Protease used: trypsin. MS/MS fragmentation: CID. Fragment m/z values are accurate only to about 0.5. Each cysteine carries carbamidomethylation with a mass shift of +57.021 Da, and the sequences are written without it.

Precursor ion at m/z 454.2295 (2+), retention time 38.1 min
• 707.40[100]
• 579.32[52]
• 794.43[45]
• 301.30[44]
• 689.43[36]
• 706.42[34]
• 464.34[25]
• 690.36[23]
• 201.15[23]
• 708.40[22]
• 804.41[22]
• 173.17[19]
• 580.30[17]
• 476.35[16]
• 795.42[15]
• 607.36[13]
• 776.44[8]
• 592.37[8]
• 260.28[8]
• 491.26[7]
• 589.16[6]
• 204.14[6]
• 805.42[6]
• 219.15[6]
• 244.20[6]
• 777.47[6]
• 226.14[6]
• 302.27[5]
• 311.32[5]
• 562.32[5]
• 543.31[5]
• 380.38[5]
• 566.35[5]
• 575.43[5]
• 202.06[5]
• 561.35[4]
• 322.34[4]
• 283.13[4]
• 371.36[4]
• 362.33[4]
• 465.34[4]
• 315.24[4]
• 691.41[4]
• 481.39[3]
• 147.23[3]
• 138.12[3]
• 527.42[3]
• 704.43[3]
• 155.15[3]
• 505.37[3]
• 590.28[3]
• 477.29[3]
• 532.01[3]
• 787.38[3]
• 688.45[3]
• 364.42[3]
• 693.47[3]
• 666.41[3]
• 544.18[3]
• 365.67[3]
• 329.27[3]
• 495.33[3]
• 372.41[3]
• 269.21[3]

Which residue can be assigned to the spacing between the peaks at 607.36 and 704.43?
Observed difference: 97.07. Matching residue: proline (P). Residue mass: 97.05.

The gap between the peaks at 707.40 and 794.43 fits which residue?
Taking the difference yields 87.03, in agreement with serine (S), residue mass 87.03.

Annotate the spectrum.
147.23 y1, 173.17 a2, 201.15 b2, 204.14 y2, 301.30 y3 or a3, 311.32 b3-H2O, 329.27 b3, 464.34 y4, 465.34 y4 M+1, 561.35 y5-H2O, 562.32 y5-NH3, 579.32 y5, 580.30 y5 M+1, 607.36 b5, 704.43 b6, 707.40 y6, 708.40 y6 M+1, 776.44 y7-H2O, 794.43 y7, 795.42 y7 M+1

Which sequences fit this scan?
* LSQDYPGK | 0.99

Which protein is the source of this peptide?
Uroporphyrinogen decarboxylase (AZI87_04665, A0A162GN08, Bdellovibrio bacteriovorus), residues 220 to 227 (shared; other genes: 2).

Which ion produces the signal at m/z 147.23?
Peak at m/z 147.23, assigned y1: the last residue (K), charge 1+.

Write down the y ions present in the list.
y1, y2, y4, y5, y6 and y7.